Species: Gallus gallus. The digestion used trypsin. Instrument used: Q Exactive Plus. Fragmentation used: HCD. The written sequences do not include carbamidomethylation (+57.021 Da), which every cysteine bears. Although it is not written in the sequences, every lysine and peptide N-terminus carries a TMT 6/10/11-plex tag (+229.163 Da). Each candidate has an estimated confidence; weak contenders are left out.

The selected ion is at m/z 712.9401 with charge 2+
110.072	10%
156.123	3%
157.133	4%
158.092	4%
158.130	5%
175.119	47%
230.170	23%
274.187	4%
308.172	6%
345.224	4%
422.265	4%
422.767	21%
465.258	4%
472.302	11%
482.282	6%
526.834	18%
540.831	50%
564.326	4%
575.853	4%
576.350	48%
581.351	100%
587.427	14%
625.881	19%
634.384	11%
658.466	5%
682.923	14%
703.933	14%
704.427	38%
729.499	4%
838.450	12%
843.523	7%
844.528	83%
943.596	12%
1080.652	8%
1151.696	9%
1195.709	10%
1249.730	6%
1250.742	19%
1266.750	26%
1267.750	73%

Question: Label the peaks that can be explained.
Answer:
y1 +R	175.119
y2 +V	274.187
y3 +A	345.224
y4 +H	482.282
y5 +V	581.351
y8 +AAD	838.450
b1 +K	587.427
b2 +A	658.466
b3 +A	729.499
b4 +D	844.528
b4(2+)	422.767
b5 +V	943.596
b5(2+)	472.302
b6 +H	1080.652
b6(2+)	540.831
b7 +A	1151.696
b7(2+)	576.350
b8(2+) +V	625.881
y1-NH3	158.092
y4-NH3	465.258
y5-NH3	564.326
prec-H2O(2+)	703.933
prec-NH3(2+)	704.427
internal-VHA	308.172
immonium H	110.072
intact tag	230.170

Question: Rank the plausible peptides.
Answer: KAADVHAVR
Conf.: 0.99

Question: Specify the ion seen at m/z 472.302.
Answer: Peak m/z 472.302 -> b5(2+): the first 5 residues (KAADV), charge 2+.